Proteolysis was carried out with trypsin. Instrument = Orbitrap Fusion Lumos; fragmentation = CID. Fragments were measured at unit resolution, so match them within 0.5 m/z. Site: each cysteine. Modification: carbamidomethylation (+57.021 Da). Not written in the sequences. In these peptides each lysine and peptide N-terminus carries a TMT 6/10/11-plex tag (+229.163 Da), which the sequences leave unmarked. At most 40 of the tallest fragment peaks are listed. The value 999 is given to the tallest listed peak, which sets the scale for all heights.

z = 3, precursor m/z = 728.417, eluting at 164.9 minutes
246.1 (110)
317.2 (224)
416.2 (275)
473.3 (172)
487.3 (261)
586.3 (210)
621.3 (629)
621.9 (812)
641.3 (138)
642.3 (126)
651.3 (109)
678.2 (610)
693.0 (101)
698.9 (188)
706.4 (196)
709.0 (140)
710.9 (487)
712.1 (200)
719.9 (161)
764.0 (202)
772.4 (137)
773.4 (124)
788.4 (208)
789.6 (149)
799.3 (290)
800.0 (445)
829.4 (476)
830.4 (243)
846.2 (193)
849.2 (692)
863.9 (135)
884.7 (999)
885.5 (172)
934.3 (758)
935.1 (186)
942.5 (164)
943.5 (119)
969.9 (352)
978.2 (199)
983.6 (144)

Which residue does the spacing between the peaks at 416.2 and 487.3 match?
Subtraction gives 71.1, which matches the residue mass of alanine (A) (71.0).

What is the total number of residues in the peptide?
Residue count: 19.

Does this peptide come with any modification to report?
No, nothing to report.

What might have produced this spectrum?
1. VALQFPDQLLGDAVAVAAR (confidence 99%)

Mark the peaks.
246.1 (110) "y(2)"
317.2 (224) "y(3)"
416.2 (275) "y(4)"
473.3 (172) "none"
487.3 (261) "y(5)"
586.3 (210) "y(6)"
621.3 (629) "b(9) 2+"
621.9 (812) "none"
641.3 (138) "none"
642.3 (126) "none"
651.3 (109) "none"
678.2 (610) "b(10) 2+"
693.0 (101) "none"
698.9 (188) "none"
706.4 (196) "b(11) 2+"
709.0 (140) "none"
710.9 (487) "none"
712.1 (200) "none"
719.9 (161) "none"
764.0 (202) "b(12) 2+"
772.4 (137) "y(8)"
773.4 (124) "none"
788.4 (208) "b(5)"
789.6 (149) "none"
799.3 (290) "b(13) 2+"
800.0 (445) "none"
829.4 (476) "y(9)"
830.4 (243) "y(9) isotope"
846.2 (193) "none"
849.2 (692) "b(14) 2+"
863.9 (135) "none"
884.7 (999) "b(15) 2+"
885.5 (172) "none"
934.3 (758) "b(16) 2+"
935.1 (186) "none"
942.5 (164) "y(10)"
943.5 (119) "y(10) isotope"
969.9 (352) "b(17) 2+"
978.2 (199) "none"
983.6 (144) "b(7)-NH3"

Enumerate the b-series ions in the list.
b5, b9, b10, b11, b12, b13, b14, b15, b16 and b17.

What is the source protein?
2-(3-amino-3-carboxypropyl)histidine synthase subunit 2 (DPH2, Q9BQC3), residues 50 to 68.